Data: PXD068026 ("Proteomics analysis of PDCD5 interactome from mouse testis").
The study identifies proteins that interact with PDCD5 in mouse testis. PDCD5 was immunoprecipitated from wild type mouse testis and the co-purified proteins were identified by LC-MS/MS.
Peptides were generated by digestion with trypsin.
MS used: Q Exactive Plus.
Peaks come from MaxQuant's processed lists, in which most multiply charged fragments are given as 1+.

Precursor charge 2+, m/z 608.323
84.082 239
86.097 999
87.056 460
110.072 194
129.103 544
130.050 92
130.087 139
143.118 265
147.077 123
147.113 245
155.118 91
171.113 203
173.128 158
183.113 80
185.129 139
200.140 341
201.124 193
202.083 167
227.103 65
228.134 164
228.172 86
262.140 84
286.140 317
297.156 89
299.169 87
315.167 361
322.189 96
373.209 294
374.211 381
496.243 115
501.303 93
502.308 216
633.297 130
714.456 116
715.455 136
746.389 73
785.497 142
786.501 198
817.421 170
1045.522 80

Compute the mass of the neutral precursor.
The value is 1214.631 Da, the product of (m/z − 1.00728) and 2.

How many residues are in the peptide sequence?
The peptide is 11 residues long.

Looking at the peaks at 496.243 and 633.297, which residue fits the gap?
The gap comes to 137.054. The residue that fits is histidine (H), residue mass 137.059.

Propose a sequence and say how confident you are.
VADIALHYADK, probability 0.99

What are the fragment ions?
84.082: imm. K-17, 86.097: imm. L/I, 110.072: imm. H, 129.103: y1-18, 130.087: y1-17, 143.118: a2, 147.113: y1, 171.113: b2, 185.129: IA internal, 262.140: y2, 286.140: b3, 315.167: y3-18, 322.189: ALH internal, 496.243: y4, 633.297: y5, 746.389: y6, 817.421: y7, 1045.522: y9

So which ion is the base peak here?
m/z 86.097: imm. L/I, the immonium ion of leucine or isoleucine.

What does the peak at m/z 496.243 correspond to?
m/z: 496.243 | Ion: y4 | Description: the last 4 residues (YADK), charge 1+